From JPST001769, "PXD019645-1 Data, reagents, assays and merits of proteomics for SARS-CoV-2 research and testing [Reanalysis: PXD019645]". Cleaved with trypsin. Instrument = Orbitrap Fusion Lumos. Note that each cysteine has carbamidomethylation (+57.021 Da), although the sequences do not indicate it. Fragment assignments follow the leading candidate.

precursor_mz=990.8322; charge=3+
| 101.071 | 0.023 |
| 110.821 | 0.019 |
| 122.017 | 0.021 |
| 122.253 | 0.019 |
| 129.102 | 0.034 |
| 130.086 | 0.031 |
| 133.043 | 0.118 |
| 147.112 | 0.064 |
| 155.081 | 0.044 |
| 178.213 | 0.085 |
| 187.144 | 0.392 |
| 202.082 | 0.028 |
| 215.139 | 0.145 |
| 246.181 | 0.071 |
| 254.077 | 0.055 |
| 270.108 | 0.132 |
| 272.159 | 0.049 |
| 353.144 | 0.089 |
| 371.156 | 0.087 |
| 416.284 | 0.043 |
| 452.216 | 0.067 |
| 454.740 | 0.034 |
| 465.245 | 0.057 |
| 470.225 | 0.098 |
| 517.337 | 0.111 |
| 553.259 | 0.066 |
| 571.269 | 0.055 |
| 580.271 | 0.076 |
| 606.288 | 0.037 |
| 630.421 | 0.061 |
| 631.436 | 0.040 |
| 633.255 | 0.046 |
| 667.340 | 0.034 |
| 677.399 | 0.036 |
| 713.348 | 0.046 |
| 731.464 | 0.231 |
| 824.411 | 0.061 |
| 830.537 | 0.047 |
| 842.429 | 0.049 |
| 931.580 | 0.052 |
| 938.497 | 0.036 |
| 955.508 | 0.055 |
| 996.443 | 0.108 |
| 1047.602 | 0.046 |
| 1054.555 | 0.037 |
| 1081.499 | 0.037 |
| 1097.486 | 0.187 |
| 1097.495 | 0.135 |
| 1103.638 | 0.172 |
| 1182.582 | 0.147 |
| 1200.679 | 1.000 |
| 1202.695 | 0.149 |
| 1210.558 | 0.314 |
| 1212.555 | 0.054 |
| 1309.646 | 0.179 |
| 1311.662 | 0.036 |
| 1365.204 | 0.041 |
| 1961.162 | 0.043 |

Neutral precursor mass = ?
Taking the proton mass 1.00728 off the m/z and then multiplying by 3 gives 2969.475 Da.

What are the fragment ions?
y12 at 1200.679, a2 at 187.144, b10 at 1210.558, y7 at 731.464, b11 at 1309.646, y11 at 1103.638, a10 at 1182.582, b2 at 215.139, b9 at 1097.495, int(PGD) at 270.108, immonium C(cam) at 133.043, y5 at 517.337, int(PGDTV) at 470.225, int(PGDT) at 371.156, y2 at 246.181, y1 at 147.112, y6 at 630.421, int(LVHD) at 465.245, int(PGDTVT) at 571.269, y9 at 931.580, int(ITG) at 272.159, y8 at 830.537, b5 at 633.255, int(PG) at 155.081, y4 at 416.284, y20-H2O++ at 1054.555, y1-H2O at 129.102, y1-NH3 at 130.086

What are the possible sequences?
TIECELVHDLVDSCVPGDTVTITGIVK - very strong, 99%

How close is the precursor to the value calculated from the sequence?
Expected m/z 990.8315; deviation +0.7 ppm.

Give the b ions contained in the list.
b2, b5, b9, b10 and b11.

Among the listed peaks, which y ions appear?
y1, y2, y4, y5, y6, y7, y8, y9, y11 and y12.

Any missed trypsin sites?
Zero missed sites.